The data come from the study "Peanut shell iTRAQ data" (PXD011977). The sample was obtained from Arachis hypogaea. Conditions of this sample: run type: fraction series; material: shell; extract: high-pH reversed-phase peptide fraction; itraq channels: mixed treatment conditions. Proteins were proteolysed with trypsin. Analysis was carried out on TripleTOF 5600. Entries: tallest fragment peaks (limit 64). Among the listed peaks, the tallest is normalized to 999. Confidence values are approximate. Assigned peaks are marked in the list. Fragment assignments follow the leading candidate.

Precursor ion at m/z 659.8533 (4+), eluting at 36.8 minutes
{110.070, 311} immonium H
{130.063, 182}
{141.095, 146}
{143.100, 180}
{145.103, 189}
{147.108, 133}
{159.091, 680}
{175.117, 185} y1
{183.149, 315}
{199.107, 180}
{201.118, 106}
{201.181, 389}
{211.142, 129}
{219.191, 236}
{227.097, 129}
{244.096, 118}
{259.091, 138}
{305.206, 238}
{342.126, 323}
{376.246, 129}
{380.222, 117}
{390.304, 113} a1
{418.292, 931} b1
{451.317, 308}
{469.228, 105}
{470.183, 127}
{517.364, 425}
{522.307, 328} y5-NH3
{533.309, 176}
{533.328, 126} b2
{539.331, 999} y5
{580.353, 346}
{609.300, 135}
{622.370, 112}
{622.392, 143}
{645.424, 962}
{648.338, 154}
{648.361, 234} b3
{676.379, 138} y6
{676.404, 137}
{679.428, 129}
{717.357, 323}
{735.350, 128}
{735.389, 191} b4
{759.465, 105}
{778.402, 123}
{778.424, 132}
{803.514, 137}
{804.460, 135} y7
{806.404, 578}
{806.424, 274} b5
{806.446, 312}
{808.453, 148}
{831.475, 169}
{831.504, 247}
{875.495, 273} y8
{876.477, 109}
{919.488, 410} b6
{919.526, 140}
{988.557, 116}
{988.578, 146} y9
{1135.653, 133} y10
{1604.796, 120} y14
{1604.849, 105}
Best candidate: (itraq8)-LDDSALIPEDQFLAQHPGPLR
Assignment confidence: firm
Also possible: n/a
Calculated monoisotopic mass: 2635.3913 Da
Precursor error: -2.7 ppm
Matched intensity: 33%
Backbone bonds with an ion: 14 of 20
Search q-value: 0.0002
Observed mass: 2635.384 Da
Residues whose order the peaks leave open: P8-Q11, P17-L20